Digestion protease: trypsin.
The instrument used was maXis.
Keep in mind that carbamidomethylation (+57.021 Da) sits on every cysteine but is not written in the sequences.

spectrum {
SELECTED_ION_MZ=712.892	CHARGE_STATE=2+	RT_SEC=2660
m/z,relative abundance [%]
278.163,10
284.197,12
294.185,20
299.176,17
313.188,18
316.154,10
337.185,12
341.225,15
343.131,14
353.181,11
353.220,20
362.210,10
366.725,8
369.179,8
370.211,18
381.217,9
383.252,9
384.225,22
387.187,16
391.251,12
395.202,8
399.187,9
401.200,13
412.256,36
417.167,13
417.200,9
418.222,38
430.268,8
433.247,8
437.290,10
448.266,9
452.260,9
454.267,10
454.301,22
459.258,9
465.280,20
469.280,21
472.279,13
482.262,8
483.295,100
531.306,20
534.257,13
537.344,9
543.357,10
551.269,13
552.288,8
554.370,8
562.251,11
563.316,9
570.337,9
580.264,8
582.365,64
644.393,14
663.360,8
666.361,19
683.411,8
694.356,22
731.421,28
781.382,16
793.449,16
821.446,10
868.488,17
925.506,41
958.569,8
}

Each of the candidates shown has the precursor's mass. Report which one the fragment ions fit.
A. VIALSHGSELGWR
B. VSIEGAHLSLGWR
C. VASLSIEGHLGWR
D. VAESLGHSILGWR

Which one? D, VAESLGHSILGWR. b and y ions with a match: 4 for A, 6 for B, 3 for C and 11 for D.

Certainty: 0.99
Interpreted peaks: int ILG 284.197, b4-H2O 369.179, b4 387.187, y3-NH3 401.200, y3 418.222, b5-H2O 482.262, y4 531.306, y10++ 563.316, y5 644.393, y12++ 663.360, a7 666.361, b7 694.356, y6 731.421, b8 781.382, y7 868.488, y8 925.506